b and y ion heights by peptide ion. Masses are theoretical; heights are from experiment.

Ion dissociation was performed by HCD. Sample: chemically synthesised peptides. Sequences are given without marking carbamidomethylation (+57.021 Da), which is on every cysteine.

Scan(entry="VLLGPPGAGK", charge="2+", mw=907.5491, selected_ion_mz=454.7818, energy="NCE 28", m_z=[147.1128, 204.1343, 213.1598, 263.6528, 275.1714, 292.1635, 326.2438, 332.1928, 348.7056, 383.2653, 405.2476, 429.2456, 526.2984, 583.3198, 696.4039, 809.4880], int=[3, 1, 53, 13, 2, 1, 3, 1, 6, 2, 2, 8, 43, 72, 100, 10], ion=["y1", "y2", "b2", "y6²⁺", "y3", "y7²⁺", "b3", "y4", "y8²⁺", "b4", "y9²⁺", "y5", "y6", "y7", "y8", "y9"])

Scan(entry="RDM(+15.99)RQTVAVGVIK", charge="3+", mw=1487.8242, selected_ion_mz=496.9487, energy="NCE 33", m_z=[147.1128, 260.1969, 272.1353, 288.1396, 359.2653, 416.2867, 452.2269, 487.7455, 515.3552, 535.8376, 537.2797, 565.7904, 609.3553, 615.3246, 671.8666, 685.4607, 1229.6420], int=[70, 24, 29, 3, 1, 4, 2, 15, 2, 2, 7, 100, 11, 99, 22, 1, 1], ion=["y1", "y2", "b2", "b4²⁺", "y3", "y4", "b7²⁺", "b8²⁺", "y5", "y10²⁺", "b9²⁺", "b10²⁺", "y11²⁺", "b11²⁺", "b12²⁺", "y7", "b11"])

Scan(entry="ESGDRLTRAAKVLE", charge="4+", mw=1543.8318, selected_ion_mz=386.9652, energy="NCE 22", m_z=[148.0604, 217.0819, 261.1445, 386.2435, 424.5858, 443.5930, 444.2691, 466.6002, 472.6037, 500.8111], int=[7, 1, 2, 7, 14, 100, 27, 10, 65, 4], ion=["y1", "b2", "y2", "y10³⁺", "y11³⁺", "y12³⁺", "y8²⁺", "b13³⁺", "y13³⁺", "y9²⁺"])

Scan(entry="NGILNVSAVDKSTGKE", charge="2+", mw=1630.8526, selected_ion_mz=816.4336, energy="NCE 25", m_z=[148.0604, 172.0717, 285.1557, 398.2398, 434.2245, 512.2827, 521.2566, 611.3511, 649.3515, 674.3594, 730.9014, 742.9070, 759.4121, 764.3785, 863.4469, 934.4840, 1021.5161, 1120.5845, 1234.6273, 1347.7114], int=[30, 26, 78, 17, 12, 14, 15, 36, 24, 50, 17, 59, 12, 26, 26, 19, 100, 32, 42, 38], ion=["y1", "b2", "b3", "b4", "y4", "b5", "y5", "b6", "y6", "y13²⁺", "y14²⁺", "b15²⁺", "y15²⁺", "y7", "y8", "y9", "y10", "y11", "y12", "y13"])

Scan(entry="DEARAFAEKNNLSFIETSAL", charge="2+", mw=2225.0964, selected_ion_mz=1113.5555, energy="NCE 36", m_z=[132.1019, 203.1390, 245.0768, 290.1711, 316.1139, 391.2187, 472.2150, 520.2613, 543.2521, 566.7727, 623.7942, 680.3362, 690.3206, 723.8522, 761.3577, 797.3864, 853.9285, 890.4003, 918.4498, 968.9736, 1018.4952, 1132.5382, 1246.5811, 1359.6652], int=[5, 13, 12, 6, 5, 6, 26, 3, 20, 11, 20, 18, 51, 9, 56, 16, 5, 100, 7, 6, 23, 15, 14, 8], ion=["y1", "y2", "b2", "y3", "b3", "y4", "b4", "y5", "b5", "b10²⁺", "b11²⁺", "b12²⁺", "b6", "b13²⁺", "b7", "b14²⁺", "b15²⁺", "b8", "b16²⁺", "b17²⁺", "b9", "b10", "b11", "b12"])

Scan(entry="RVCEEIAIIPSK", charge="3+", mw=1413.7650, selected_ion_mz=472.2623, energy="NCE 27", m_z=[147.1128, 208.6074, 222.6445, 234.1448, 256.1768, 273.1287, 279.1865, 314.7050, 331.1976, 337.6500, 371.2471, 394.1920, 416.2075, 429.7105, 444.2816, 545.2501, 557.3657, 628.4028, 674.2927, 741.4869, 787.3767, 858.4138, 870.5295, 971.4979], int=[4, 1, 1, 6, 7, 2, 1, 2, 87, 5, 2, 2, 13, 3, 28, 27, 25, 52, 100, 9, 26, 15, 1, 5], ion=["y1", "b3²⁺", "y4²⁺", "y2", "b2", "b4²⁺", "y5²⁺", "y6²⁺", "y3", "b5²⁺", "y7²⁺", "b6²⁺", "b3", "b7²⁺", "y4", "b4", "y5", "y6", "b5", "y7", "b6", "b7", "y8", "b8"])

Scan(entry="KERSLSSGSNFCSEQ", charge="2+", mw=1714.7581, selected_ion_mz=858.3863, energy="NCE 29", m_z=[147.0764, 276.1190, 363.1510, 414.2459, 501.2780, 523.1817, 523.7649, 597.2991, 614.3621, 670.2501, 677.3145, 701.3940, 720.8304, 784.2930, 785.3517, 788.4261, 845.4476, 928.3465, 932.4796, 1015.3785, 1046.5225, 1102.4105, 1193.5909, 1353.6216, 1440.6536, 1458.6278, 1569.6962], int=[80, 16, 20, 9, 6, 31, 13, 30, 23, 12, 40, 13, 28, 3, 100, 11, 12, 4, 13, 4, 30, 3, 34, 6, 5, 3, 4], ion=["y1", "y2", "y3", "b3", "b4", "y4", "b10²⁺", "b11²⁺", "b5", "y5", "b12²⁺", "b6", "b13²⁺", "y6", "b14²⁺", "b7", "b8", "y8", "b9", "y9", "b10", "y10", "b11", "b12", "b13", "y13", "b14"])

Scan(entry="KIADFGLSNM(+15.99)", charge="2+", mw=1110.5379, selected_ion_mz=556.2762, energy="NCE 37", m_z=[166.0532, 242.1863, 280.0962, 313.2234, 367.1282, 428.2504, 480.2122, 537.2337, 575.3188, 632.3402, 745.4243, 832.4564, 946.4993], int=[100, 4, 20, 9, 11, 11, 2, 2, 7, 24, 15, 4, 5], ion=["y1", "b2", "y2", "b3", "y3", "b4", "y4", "y5", "b5", "b6", "b7", "b8", "b9"])

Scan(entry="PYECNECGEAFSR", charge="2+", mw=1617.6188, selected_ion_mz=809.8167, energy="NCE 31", m_z=[175.1190, 261.1234, 262.1510, 390.1660, 409.2194, 480.2565, 550.1966, 609.2991, 615.2373, 664.2396, 666.3206, 679.7586, 761.2903, 793.2821, 826.3512, 953.3128, 955.3938, 1069.4368, 1210.4139, 1229.4674, 1358.5100, 1521.5734], int=[11, 68, 26, 47, 21, 40, 15, 11, 8, 8, 44, 3, 11, 13, 73, 3, 35, 53, 3, 81, 100, 27], ion=["y1", "b2", "y2", "b3", "y3", "y4", "b4", "y5", "y10²⁺", "b5", "y6", "y11²⁺", "y12²⁺", "b6", "y7", "b7", "y8", "y9", "b10", "y10", "y11", "y12"])

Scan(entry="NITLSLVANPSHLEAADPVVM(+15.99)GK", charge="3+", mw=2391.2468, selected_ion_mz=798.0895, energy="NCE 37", m_z=[147.1128, 204.1343, 228.1343, 329.1819, 351.1697, 450.2381, 529.2980, 641.8267, 646.3593, 685.3427, 733.8690, 761.3862, 826.4091, 832.4233, 875.9432, 903.4604, 932.4853, 1032.5433, 1145.5870, 1466.7308], int=[26, 37, 100, 43, 72, 42, 6, 7, 88, 5, 10, 11, 8, 10, 5, 16, 6, 13, 9, 7], ion=["y1", "y2", "b2", "b3", "y3", "y4", "b5", "y12²⁺", "y6", "y13²⁺", "y14²⁺", "y7", "y16²⁺", "y8", "y17²⁺", "y9", "y18²⁺", "y20²⁺", "y11", "y14"])

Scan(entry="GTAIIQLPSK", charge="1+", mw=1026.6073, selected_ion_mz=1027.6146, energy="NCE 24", m_z=[331.1976, 343.1976, 444.2816, 456.2816, 572.3402, 584.3402, 697.4243], int=[18, 7, 17, 14, 16, 25, 100], ion=["y3", "b4", "y4", "b5", "y5", "b6", "b7"])

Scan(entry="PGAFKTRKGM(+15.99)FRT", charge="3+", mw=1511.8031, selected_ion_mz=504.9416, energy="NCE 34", m_z=[120.0655, 155.0815, 226.1186, 276.1666, 373.1870, 423.2350, 443.7665, 456.2476, 472.2773, 506.7715, 570.8190, 644.3531, 679.8717, 708.3824, 755.3868], int=[7, 33, 23, 4, 4, 2, 2, 3, 2, 10, 17, 26, 31, 100, 2], ion=["y1", "b2", "b3", "y2", "b4", "y3", "b8²⁺", "y7²⁺", "b9²⁺", "y8²⁺", "y9²⁺", "y10²⁺", "y11²⁺", "y12²⁺", "y6"])

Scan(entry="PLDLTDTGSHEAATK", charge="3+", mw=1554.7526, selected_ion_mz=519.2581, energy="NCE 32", m_z=[147.1128, 211.1441, 248.1605, 319.1976, 326.1711, 328.6718, 372.1878, 390.2347, 400.6985, 439.2551, 451.2223, 508.7358, 519.2485, 559.2596, 583.7698, 615.8017, 619.2884, 655.3297, 656.3362, 673.3151, 729.8572, 743.3682, 800.3897, 901.4374, 1016.4644, 1117.5120], int=[30, 23, 8, 4, 26, 6, 5, 8, 5, 5, 31, 6, 100, 30, 8, 16, 7, 11, 11, 38, 18, 9, 15, 11, 16, 14], ion=["y1", "b2", "y2", "y3", "b3", "y6²⁺", "y7²⁺", "y4", "y8²⁺", "b4", "y9²⁺", "y10²⁺", "b10²⁺", "y11²⁺", "b11²⁺", "y12²⁺", "b12²⁺", "b6", "y6", "y13²⁺", "y14²⁺", "y7", "y8", "y9", "y10", "y11"])